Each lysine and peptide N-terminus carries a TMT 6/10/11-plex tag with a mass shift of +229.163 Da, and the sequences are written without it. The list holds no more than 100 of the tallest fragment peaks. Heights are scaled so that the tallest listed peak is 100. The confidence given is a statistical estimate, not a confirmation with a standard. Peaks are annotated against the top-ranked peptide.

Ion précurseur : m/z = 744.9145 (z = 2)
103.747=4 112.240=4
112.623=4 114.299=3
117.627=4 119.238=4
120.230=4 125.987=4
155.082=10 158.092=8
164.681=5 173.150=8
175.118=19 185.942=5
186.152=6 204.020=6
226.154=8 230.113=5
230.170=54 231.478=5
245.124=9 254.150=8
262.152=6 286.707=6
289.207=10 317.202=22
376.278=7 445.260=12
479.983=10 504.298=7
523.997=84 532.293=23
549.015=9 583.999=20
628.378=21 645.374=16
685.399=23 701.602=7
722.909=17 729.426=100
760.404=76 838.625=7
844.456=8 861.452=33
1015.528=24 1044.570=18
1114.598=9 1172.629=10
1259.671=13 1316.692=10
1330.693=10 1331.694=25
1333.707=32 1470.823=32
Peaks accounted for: y7 = 729.426, b5 = 760.404, intact tag = 230.170, b6 = 861.452, b8 = 1015.528, b3 = 532.293, b1 = 317.202, y6 = 628.378, y1 = 175.118, y10 = 1044.570, b4 = 645.374, b2 = 445.260, PG internal = 155.082, y11 = 1172.629, a1 = 289.207, b9 = 1114.598, y2-NH3 = 245.124, y8 = 844.456, PGV internal = 254.150, y1-NH3 = 158.092, a3 = 504.298, y2 = 262.152
Top candidate: SQSIDTPGVISR
Reliability: high
PTMs: only the fixed ones | Molecular formula: C60[13C]4H110N17[15N]O22 | Error: -0.1 ppm | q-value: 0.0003 | Order not fixed by the main ion series: P7-G8

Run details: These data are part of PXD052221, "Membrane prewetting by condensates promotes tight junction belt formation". Organism: Canis lupus familiaris. The sample: strain: MDCK-II. Digestion: trypsin. Tandem mass spectra were obtained on Orbitrap Fusion Lumos.